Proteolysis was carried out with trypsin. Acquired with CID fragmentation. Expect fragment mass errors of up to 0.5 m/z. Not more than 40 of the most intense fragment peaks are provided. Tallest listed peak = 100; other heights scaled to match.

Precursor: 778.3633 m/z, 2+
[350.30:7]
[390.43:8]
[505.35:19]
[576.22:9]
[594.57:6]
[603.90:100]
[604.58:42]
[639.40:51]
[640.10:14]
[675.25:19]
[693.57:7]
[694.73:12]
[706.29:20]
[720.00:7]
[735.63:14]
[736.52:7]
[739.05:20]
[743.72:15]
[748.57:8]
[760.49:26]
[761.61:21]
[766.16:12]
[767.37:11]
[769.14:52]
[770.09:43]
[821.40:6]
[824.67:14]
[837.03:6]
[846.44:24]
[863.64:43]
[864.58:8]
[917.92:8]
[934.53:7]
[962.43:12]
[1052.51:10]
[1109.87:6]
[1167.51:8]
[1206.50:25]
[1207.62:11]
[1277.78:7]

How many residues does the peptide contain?
14 amino acid residues.

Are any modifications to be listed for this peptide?
No.

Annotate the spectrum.
y4 = 390.43 | y5 = 505.35 | y6 = 604.58 | y7 = 735.63 | y8 = 863.64 | y9 = 962.43 | y10 = 1109.87 | y11 = 1206.50 | y11^2 = 603.90 | y12 = 1277.78 | y12^2 = 639.40 | b3 = 350.30 | b5 = 594.57 | b6 = 693.57 | b7 = 821.40 | y8-NH3 = 846.44 | b5-H2O = 576.22 | b6-H2O = 675.25 | b8-H2O = 934.53 | p-H2O^2 = 769.14 | y7+i = 736.52 | y8+i = 864.58 | y11+i = 1207.62

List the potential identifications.
YDAPFVQMVDASGR, 99%

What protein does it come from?
Isoleucine--tRNA ligase (ileS, A0A1M6B3W7, Butyrivibrio fibrisolvens), residues 351 to 364.

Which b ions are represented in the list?
b3, b5, b6 and b7.

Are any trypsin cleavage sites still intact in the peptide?
It has none.